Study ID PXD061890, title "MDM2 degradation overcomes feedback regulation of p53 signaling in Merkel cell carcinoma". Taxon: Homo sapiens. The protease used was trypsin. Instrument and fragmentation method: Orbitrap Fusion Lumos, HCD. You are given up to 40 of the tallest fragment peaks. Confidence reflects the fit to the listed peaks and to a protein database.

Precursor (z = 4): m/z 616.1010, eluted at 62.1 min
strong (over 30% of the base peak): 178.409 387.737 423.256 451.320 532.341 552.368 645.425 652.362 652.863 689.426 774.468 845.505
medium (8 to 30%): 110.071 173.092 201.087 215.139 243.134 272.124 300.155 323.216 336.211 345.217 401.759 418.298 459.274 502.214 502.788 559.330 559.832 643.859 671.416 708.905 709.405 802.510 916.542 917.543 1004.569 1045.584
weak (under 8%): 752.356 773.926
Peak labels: 451.320 [y1 +K(+304.21)] | 552.368 [y2 +T] | 689.426 [y3 +H] | 345.217 [y3²⁺] | 802.510 [y4 +I] | 401.759 [y4²⁺] | 917.543 [y5 +D] | 459.274 [y5²⁺] | 1004.569 [y6 +S] | 502.788 [y6²⁺] | 559.330 [y7²⁺ +I] | 652.362 [y9²⁺ +GE] | 708.905 [y10²⁺ +L] | 418.298 [b1 +(+304.21)-I] | 532.341 [b2 +N] | 645.425 [b3 +L] | 774.468 [b4 +E] | 845.505 [b5 +A] | 916.542 [b6 +A] | 1045.584 [b7 +E] | 671.416 [y3-H2O] | 336.211 [y3-H2O²⁺] | 173.092 [internal EA-CO] | 201.087 [internal EA] | 215.139 [internal LE-CO] | 243.134 [internal LE] | 272.124 [internal EAA] | 300.155 [internal ELG] | 110.071 [H immonium] | 559.832 [y7²⁺ iso1] | 652.863 [y9²⁺ iso1] | 709.405 [y10²⁺ iso1]
Putative peptide: (+304.21)-INLEAAELGEISDIHTK(+304.21)
P(correct): 99%
Modifications: a TMTpro tag on the N-terminus and a TMTpro tag on K17 | Chemical formula: C96[13C]14H183N23[15N]4O35 | Precursor mass error: +1.1 ppm | Share of listed intensity explained: 83% | Cleavages seen: 15 of 16 | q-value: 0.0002 | Source protein: Serine/threonine-protein kinase TBK1 (TBK1, Q9UHD2) | Residues: 488-504 | Protein's organism: Homo sapiens | Precursor neutral mass: 2460.375 Da | Residues the ladder does not order: G9-E10